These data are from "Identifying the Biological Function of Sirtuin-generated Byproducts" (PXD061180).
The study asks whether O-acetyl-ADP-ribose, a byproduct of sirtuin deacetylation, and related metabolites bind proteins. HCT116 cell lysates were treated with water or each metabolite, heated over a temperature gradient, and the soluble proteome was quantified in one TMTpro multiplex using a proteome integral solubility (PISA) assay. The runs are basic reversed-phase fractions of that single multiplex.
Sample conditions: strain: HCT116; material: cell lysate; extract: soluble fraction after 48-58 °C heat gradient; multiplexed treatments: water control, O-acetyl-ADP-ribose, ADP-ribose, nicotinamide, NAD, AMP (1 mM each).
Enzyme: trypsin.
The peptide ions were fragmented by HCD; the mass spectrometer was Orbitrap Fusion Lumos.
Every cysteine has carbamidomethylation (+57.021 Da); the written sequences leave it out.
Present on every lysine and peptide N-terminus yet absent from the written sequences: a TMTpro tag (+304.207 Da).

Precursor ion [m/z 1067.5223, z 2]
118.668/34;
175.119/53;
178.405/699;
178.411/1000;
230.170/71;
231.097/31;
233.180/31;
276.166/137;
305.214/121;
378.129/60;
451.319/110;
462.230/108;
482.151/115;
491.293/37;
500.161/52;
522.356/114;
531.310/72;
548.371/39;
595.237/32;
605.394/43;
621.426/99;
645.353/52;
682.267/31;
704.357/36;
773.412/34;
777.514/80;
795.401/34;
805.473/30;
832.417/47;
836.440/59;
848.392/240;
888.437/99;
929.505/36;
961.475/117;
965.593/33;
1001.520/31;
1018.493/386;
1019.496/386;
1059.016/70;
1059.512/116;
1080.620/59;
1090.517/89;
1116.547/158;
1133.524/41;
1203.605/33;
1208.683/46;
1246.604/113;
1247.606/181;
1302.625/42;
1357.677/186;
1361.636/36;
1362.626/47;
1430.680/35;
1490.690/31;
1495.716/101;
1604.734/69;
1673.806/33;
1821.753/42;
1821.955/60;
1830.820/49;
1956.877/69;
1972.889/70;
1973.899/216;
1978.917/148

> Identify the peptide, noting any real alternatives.
PENQDIDWGALEGETR, probability 99%

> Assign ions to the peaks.
175.119 (y1), 276.166 (y2), 462.230 (y4), 704.357 (y6), 832.417 (y8), 1018.493 (y9), 1133.524 (y10), 1246.604 (y11), 1361.636 (y12), 531.310 (b2), 645.353 (b3), 773.412 (b4), 888.437 (b5), 1001.520 (b6), 1116.547 (b7), 1302.625 (b8), 1430.680 (b10), 1059.016 (parent-NH3²⁺), 305.214 (cleaved tag), 1019.496 (y9 M+1), 1059.512 (parent-NH3²⁺ M+1)

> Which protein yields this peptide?
Plastin-2 (LCP1, P13796), residues 380 to 395.

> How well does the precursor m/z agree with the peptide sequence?
The calculated m/z is 1067.5222, so the error is +0.1 ppm.